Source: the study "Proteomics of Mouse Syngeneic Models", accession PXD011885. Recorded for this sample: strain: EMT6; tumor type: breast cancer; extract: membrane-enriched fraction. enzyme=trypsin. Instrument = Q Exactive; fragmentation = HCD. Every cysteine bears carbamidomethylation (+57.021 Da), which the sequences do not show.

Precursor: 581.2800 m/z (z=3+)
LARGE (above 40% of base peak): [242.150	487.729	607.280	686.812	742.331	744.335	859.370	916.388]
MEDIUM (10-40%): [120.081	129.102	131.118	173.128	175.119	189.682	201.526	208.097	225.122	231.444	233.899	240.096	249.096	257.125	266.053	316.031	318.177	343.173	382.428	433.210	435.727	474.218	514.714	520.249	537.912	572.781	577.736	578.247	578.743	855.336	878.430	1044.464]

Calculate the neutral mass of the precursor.
Applying (m/z − 1.00728) × 3 yields 1740.818 Da.

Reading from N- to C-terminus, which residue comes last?
Arginine (R)

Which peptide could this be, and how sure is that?
* LQQSLQQGN[+0.9840]HSSGSNR, probability 98%

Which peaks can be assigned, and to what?
242.150 -> b2+ | 916.388 -> y9+ | 607.280 -> y6+ | 744.335 -> y7+ | 859.370 -> y8+ | 742.331 -> y14-NH3++ | 686.812 -> y13++ | 175.119 -> y1+ | 578.247 -> y11-NH3++ | 520.249 -> y5+ | 433.210 -> y4+ | 1044.464 -> y10+ | 257.125 -> internal QQ | 225.122 -> b2-NH3+

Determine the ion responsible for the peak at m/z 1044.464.
At m/z 1044.464: y10+, corresponding to the last 10 residues (QGNHSSGSNR), charge 1+.

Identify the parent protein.
Myb-binding protein 1A (Mybbp1a, Q7TPV4), residues 1116 to 1131.

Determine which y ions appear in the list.
y1, y4, y5, y6, y7, y8, y9, y10 and y13.

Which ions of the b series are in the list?
b2.